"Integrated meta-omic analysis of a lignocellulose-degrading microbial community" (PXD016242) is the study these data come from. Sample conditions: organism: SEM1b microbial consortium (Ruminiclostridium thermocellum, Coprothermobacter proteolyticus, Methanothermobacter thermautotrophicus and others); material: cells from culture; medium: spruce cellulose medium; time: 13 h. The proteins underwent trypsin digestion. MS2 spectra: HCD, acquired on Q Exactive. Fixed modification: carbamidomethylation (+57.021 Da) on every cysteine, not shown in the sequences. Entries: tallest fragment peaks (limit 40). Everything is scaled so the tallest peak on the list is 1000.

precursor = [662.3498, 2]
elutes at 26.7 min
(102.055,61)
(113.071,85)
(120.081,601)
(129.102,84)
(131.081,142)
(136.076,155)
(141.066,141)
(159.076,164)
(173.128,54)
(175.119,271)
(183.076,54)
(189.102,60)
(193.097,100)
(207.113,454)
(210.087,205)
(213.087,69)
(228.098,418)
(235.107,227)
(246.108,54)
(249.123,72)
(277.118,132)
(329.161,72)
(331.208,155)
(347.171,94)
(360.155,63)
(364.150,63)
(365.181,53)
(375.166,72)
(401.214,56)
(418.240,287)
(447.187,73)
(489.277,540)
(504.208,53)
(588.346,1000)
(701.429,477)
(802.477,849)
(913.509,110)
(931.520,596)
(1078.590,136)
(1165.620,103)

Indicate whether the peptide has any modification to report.
No, none.

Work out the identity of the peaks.
175.12	y1
331.21	y3
418.24	y4
489.28	y5
588.35	y6
701.43	y7
802.48	y8
931.52	y9
1078.59	y10
1165.62	y11
159.08	b2
246.11	b3
401.21	y4-NH3
913.51	y9-H2O
141.07	b2-H2O
228.10	b3-H2O
375.17	b4-H2O
504.21	b5-H2O
131.08	a2
207.11	int(SF-CO)
235.11	int(SF)
249.12	int(FE-CO)
277.12	int(FE)
364.15	int(SFE)
102.06	immonium E
120.08	immonium F

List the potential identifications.
GTSFETIVASGVR - almost certain